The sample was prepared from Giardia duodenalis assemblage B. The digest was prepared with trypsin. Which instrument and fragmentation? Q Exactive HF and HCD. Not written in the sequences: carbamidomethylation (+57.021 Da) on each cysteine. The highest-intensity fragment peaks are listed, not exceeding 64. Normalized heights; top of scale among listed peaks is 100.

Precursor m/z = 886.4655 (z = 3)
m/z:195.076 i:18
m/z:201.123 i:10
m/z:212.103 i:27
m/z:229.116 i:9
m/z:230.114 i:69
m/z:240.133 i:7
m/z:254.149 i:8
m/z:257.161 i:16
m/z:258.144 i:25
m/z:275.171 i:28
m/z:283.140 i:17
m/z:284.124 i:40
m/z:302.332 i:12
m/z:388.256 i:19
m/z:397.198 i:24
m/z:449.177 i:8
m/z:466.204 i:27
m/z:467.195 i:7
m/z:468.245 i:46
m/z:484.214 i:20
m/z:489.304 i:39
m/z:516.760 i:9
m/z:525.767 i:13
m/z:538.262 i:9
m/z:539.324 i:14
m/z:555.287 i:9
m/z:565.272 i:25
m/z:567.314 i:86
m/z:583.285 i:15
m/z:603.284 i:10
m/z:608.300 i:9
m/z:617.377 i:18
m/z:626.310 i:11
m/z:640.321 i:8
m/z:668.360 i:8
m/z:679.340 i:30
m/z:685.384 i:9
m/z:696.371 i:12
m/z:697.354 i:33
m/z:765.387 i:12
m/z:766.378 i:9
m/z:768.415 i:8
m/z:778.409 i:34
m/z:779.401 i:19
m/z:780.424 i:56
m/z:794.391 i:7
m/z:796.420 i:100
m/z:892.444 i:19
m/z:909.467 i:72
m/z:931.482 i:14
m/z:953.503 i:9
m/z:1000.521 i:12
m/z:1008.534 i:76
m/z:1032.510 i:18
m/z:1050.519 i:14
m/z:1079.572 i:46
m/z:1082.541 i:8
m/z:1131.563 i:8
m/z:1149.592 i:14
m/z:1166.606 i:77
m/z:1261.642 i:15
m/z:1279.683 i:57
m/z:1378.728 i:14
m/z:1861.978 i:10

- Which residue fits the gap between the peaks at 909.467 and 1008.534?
  The gap amounts to 99.067; the matching residue is valine (V) at residue mass 99.068.

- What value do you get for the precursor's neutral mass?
  It comes to 2656.375 Da, via (m/z − 1.00728) × 3.

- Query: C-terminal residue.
  That is lysine (K).

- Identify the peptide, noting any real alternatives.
  * TQPGELAVPNANSVLSAVEYQTIQK 99%

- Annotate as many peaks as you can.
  [(275.171, "y2+"), (388.256, "y3+"), (489.304, "y4+"), (780.424, "y6+"), (909.467, "y7+"), (1008.534, "y8+"), (1079.572, "y9+"), (1166.606, "y10+"), (1279.683, "y11+"), (1861.978, "y17+"), (931.482, "y17++"), (230.114, "b2+"), (626.310, "b6+"), (697.354, "b7+"), (796.420, "b8+"), (257.161, "y2-H2O+"), (258.144, "y2-NH3+"), (892.444, "y7-NH3+"), (212.103, "b2-H2O+"), (608.300, "b6-H2O+"), (679.340, "b7-H2O+"), (778.409, "b8-H2O+"), (779.401, "b8-NH3+"), (201.123, "int(LS)"), (229.116, "int(VE)"), (283.140, "int(QPG)"), (284.124, "int(PGE)"), (468.245, "int(PGELA)"), (484.214, "int(PNANS)"), (567.314, "int(PGELAV)"), (583.285, "int(PNANSV)")]

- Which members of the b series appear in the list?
  b2, b6, b7 and b8.

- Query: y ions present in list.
  y2, y3, y4, y6, y7, y8, y9, y10, y11 and y17.